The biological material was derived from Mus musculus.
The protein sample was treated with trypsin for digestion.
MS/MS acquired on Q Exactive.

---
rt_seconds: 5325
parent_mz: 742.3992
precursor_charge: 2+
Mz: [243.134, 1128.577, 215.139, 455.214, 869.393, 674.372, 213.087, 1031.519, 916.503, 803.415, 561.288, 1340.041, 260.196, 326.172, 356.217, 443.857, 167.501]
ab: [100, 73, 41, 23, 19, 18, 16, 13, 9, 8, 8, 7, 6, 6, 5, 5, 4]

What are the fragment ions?
b2 243.134
y10 1128.577
a2 215.139
int. EIPD 455.214
y6 674.372
int. PD 213.087
y9 1031.519
y8 916.503
y7 803.415
y5 561.288
y2 260.196
int. IPD 326.172
b3 356.217

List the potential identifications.
LEIPDLELADDLK (0.99)

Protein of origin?
Titin (Ttn, A2ASS6), residues 31230 to 31242.

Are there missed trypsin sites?
Missed sites: 0.

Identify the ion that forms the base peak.
Peak at m/z 243.134, assigned b2: the first 2 residues (LE), charge 1+.

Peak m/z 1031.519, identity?
m/z 1031.519 is assigned as y9, that is, the last 9 residues (DLELADDLK), charge 1+.